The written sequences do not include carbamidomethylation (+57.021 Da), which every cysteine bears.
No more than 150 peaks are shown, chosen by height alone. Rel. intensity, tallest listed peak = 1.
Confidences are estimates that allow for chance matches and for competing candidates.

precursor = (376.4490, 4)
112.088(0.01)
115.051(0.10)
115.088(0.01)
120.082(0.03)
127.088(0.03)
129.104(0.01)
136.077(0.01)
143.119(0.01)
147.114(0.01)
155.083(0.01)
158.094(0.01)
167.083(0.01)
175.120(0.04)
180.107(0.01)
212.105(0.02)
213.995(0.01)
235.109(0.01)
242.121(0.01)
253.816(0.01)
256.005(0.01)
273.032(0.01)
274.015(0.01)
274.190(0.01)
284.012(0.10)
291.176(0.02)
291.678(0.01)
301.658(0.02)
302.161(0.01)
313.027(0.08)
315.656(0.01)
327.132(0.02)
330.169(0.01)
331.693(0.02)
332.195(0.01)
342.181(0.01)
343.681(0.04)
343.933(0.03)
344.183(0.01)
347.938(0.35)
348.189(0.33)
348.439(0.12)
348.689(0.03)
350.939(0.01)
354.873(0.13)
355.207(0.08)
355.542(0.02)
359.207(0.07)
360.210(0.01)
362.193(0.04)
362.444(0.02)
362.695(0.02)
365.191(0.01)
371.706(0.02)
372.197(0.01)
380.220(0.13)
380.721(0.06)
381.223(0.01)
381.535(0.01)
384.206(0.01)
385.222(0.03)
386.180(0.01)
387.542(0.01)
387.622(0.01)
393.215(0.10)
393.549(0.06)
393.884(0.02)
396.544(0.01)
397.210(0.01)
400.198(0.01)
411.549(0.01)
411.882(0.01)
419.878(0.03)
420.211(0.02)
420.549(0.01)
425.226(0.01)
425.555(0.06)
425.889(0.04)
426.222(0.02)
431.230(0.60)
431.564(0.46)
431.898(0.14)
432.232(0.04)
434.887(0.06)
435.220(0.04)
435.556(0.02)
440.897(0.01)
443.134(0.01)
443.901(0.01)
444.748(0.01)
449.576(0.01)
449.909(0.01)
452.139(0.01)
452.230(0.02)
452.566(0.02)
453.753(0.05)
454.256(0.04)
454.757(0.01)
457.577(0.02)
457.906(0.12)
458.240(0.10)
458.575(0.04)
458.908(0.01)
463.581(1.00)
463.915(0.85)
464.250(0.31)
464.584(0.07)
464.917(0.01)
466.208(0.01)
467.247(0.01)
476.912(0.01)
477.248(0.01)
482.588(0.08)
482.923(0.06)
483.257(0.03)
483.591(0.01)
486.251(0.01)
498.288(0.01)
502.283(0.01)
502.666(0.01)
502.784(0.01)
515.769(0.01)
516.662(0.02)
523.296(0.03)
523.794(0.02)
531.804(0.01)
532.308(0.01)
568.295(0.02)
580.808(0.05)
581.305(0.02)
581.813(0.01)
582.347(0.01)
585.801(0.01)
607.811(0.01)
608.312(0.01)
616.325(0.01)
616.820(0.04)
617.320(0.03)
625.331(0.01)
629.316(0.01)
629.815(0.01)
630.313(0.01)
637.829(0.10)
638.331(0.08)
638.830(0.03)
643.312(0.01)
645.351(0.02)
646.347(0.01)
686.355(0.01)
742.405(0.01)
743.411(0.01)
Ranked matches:
1. GGPNDRFPFRPSR [confident, 99%]
Monoisotopic mass: 1501.7538 Da
Share of listed intensity explained: 80%
Bond coverage: 10 of 12
Measured neutral mass: 1501.767 Da
Matched peaks:
| m/z | ion |
|---|---|
| 112.088 | imm(R-NH3) |
| 115.051 | b2 |
| 120.082 | imm(F) |
| 127.088 | internal GP-CO |
| 155.083 | internal GP |
| 158.094 | y1-NH3 |
| 175.120 | y1 |
| 180.107 | y3++ |
| 212.105 | b3 |
| 253.816 | y6+++ |
| 327.132 | internal PND |
| 331.693 | y5++ |
| 332.195 | y5++ isotope |
| 342.181 | y3-NH3 |
| 347.938 | y11++++ |
| 348.189 | y11++++ isotope |
| 348.439 | y11++++ 2nd isotope |
| 348.689 | y11++++ 3rd isotope |
| 354.873 | y8+++ |
| 355.207 | y8+++ isotope |
| 355.542 | y8+++ 2nd isotope |
| 359.207 | y3 |
| 360.210 | y3 isotope |
| 362.193 | y12++++ |
| 362.444 | y12++++ isotope |
| 362.695 | y12++++ 2nd isotope |
| 371.706 | y6-NH3++ |
| 380.220 | y6++ |
| 380.721 | y6++ isotope |
| 381.223 | y6++ 2nd isotope |
| 386.180 | internal NDR |
| 393.215 | y9+++ |
| 393.549 | y9+++ isotope |
| 393.884 | y9+++ 2nd isotope |
| 431.230 | y10+++ |
| 431.564 | y10+++ isotope |
| 431.898 | y10+++ 2nd isotope |
| 432.232 | y10+++ 3rd isotope |
| 444.748 | y7-H2O++ |
| 453.753 | y7++ |
| 454.256 | y7++ isotope |
| 454.757 | y7++ 2nd isotope |
| 463.581 | y11+++ |
| 463.915 | y11+++ isotope |
| 464.250 | y11+++ 2nd isotope |
| 464.584 | y11+++ 3rd isotope |
| 482.588 | y12+++ |
| 482.923 | y12+++ isotope |
| 483.257 | y12+++ 2nd isotope |
| 483.591 | y12+++ 3rd isotope |
| 498.288 | internal PFRP |
| 523.296 | y8-NH3++ |
| 523.794 | y8-NH3++ isotope |
| 531.804 | y8++ |
| 532.308 | y8++ isotope |
| 580.808 | y9-NH3++ |
| 581.305 | y9-NH3++ isotope |
| 637.829 | y10-NH3++ |
| 638.331 | y10-NH3++ isotope |
| 638.830 | y10-NH3++ 2nd isotope |
| 645.351 | y5-NH3 |
| 646.347 | y10++ |
| 686.355 | y11-NH3++ |
| 742.405 | y6-NH3 |
| 743.411 | y6-NH3 isotope |

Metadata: The sample material stems from Homo sapiens. The protein sample was treated with trypsin for digestion. Method used for fragmentation: HCD.